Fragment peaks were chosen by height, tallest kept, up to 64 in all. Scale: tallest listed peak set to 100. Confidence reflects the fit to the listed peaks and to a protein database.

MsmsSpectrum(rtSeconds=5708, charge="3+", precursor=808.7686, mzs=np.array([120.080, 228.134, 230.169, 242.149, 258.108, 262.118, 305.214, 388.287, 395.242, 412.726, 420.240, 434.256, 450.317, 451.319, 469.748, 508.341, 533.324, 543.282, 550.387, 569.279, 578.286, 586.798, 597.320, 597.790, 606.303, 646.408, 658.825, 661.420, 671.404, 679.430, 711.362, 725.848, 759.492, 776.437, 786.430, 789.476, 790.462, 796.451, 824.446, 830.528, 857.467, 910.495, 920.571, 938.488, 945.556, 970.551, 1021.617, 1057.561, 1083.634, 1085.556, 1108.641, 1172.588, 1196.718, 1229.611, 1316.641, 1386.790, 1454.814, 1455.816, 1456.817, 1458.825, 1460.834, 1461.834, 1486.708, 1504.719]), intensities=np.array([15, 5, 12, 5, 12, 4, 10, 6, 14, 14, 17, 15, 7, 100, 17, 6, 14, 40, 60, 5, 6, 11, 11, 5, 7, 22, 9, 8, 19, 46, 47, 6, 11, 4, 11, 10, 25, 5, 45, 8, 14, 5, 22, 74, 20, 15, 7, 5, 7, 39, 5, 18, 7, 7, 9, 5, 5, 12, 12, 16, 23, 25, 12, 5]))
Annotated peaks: y1 +K[TMTpro] at 451.319 | y2 +V at 550.387 | y3 +E at 679.430 | y5 +IQ at 920.571 | y6 +T at 1021.617 | y7 +S at 1108.641 | y13++ at 857.467 | b1 +[TMTpro]-E at 434.256 | b2 +Y at 597.320 | b3 +N at 711.362 | b4 +L at 824.446 | b5 +N at 938.488 | b6 +F at 1085.556 | b7 +S at 1172.588 | b8 +G at 1229.611 | b9 +S at 1316.641 | b11 +ST at 1504.719 | y3-H2O at 661.420 | y4-H2O at 789.476 | y4-NH3 at 790.462 | y4-H2O++ at 395.242 | b11-H2O at 1486.708 | a4 at 796.451 | a5 at 910.495 | a6 at 1057.561 | NL internal at 228.134 | IQ internal at 242.149 | QE internal at 258.108 | NF internal at 262.118 | F immonium at 120.080 | cleaved tag at 305.214
ID: [TMTpro]-EYNLNFSGSSTIQEVK[TMTpro]
Confidence: very high, 99%
Could also be: n/a
Modifications: a TMTpro tag on the N-terminus and a TMTpro tag on K16
Elemental formula: C95[13C]14H172N22[15N]4O35
Theoretical neutral mass: 2423.2829 Da
Precursor error: +0.4 ppm
Share of listed intensity explained: 62%
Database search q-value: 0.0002
From protein: FAS-associated factor 1 (FAF1, Q9UNN5)
Protein positions: 206-221
Organism: Homo sapiens
Precursor neutral mass: 2423.284 Da
Stretches of unproven order: I12-Q13

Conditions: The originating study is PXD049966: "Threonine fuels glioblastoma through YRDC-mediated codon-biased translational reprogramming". This sample is of Homo sapiens origin. Experimental condition: strain: GSC456; material: glioblastoma stem cells; health: glioblastoma; fraction: 04. Enzyme used for proteolysis: trypsin. MS2 spectra: HCD, acquired on Orbitrap Fusion Lumos.